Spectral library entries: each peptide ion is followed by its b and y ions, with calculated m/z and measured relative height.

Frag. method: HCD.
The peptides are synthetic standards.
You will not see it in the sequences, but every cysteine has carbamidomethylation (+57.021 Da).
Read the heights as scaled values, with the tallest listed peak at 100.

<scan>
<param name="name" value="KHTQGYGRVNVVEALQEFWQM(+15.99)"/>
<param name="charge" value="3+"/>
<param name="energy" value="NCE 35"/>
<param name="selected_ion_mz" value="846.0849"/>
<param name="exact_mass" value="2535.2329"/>
<peak_mz>1141.586 1029.032 955.498 890.976 882.941 826.947 770.405 734.886 715.352 670.365 620.831 571.297 480.191 367.209 294.112 266.161 166.053</peak_mz>
<i>3 17 39 34 7 46 64 35 4 14 13 10 17 3 39 24 100</i>
<ion>"b10" "b18^2+" "b17^2+" "b16^2+" "y14^2+" "b15^2+" "b14^2+" "b13^2+" "b6" "b12^2+" "b11^2+" "b10^2+" "y3" "b3" "y2" "b2" "y1"</ion>
</scan>

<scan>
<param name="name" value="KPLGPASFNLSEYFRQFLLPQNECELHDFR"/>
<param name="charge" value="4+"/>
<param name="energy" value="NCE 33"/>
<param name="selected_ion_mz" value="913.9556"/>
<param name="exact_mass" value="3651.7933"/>
<peak_mz>1444.627 1347.575 1314.619 1274.671 1241.652 1219.516 1217.650 1153.620 1111.212 1105.094 1048.552 1025.578 992.010 976.431 918.476 912.494 893.131 854.446 816.400 798.451 779.359 769.416 722.817 687.357 674.291 651.382 621.330 612.653 610.262 574.273 564.350 556.809 553.240 513.293 488.719 456.751 437.214 408.704 396.261 344.182 339.239 322.187 287.640 226.155 175.119</peak_mz>
<i>18 4 3 1 3 22 5 2 2 60 37 3 18 24 12 6 2 6 12 4 5 1 50 20 3 4 2 2 6 26 3 2 4 3 8 3 21 1 10 6 13 100 13 13 11</i>
<ion>"y11" "y10" "y20^2+" "b22^2+" "b12" "y9" "b21^2+" "b20^2+" "b28^3+" "b19^2+" "b18^2+" "b10" "b17^2+" "y7" "b16^2+" "b9" "b23^3+" "b15^2+" "y6" "b8" "y12^2+" "b20^3+" "y11^2+" "y5" "y10^2+" "b7" "b12^2+" "b16^3+" "y9^2+" "y4" "b6" "b11^2+" "y8^2+" "b10^2+" "y7^2+" "b9^2+" "y3" "y6^2+" "b4" "y5^2+" "b3" "y2" "y4^2+" "b2" "y1"</ion>
</scan>

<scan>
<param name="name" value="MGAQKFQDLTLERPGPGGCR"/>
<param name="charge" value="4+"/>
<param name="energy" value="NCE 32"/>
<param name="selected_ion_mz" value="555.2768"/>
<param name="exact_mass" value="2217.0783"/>
<peak_mz>915.968 906.414 851.920 778.386 714.357 700.320 696.353 677.346 663.328 656.843 653.667 610.981 600.301 549.777 519.260 516.260 510.253 493.235 453.711 428.714 388.165 350.663 273.626 260.106 189.069 175.119</peak_mz>
<i>20 10 76 39 45 18 100 15 7 35 9 22 100 43 3 4 3 23 11 8 4 2 2 6 15 6</i>
<ion>"y16^2+" "b8" "y15^2+" "y14^2+" "y13^2+" "y7" "y19^3+" "y18^3+" "b6" "y12^2+" "y17^3+" "y16^3+" "y11^2+" "y10^2+" "y14^3+" "b5" "b9^2+" "y9^2+" "b8^2+" "y8^2+" "b4" "y7^2+" "y5^2+" "b3" "b2" "y1"</ion>
</scan>

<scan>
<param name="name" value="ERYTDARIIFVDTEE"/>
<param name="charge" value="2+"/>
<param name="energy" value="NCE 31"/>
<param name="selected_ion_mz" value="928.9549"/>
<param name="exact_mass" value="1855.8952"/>
<peak_mz>1571.759 1307.648 1192.621 892.427 864.434 855.428 790.907 740.383 739.314 682.870 665.289 633.336 592.246 559.801 550.262 503.259 493.178 449.214 446.717 378.151 286.151 277.103 148.060</peak_mz>
<i>3 1 40 2 39 17 4 100 2 8 60 6 2 4 1 1 2 1 3 2 4 4 3</i>
<ion>"y13" "y11" "y10" "b7" "y14^2+" "b14^2+" "b13^2+" "b12^2+" "y6" "b11^2+" "b5" "b10^2+" "y5" "b9^2+" "b4" "b8^2+" "y4" "b3" "b7^2+" "y3" "b2" "y2" "y1"</ion>
</scan>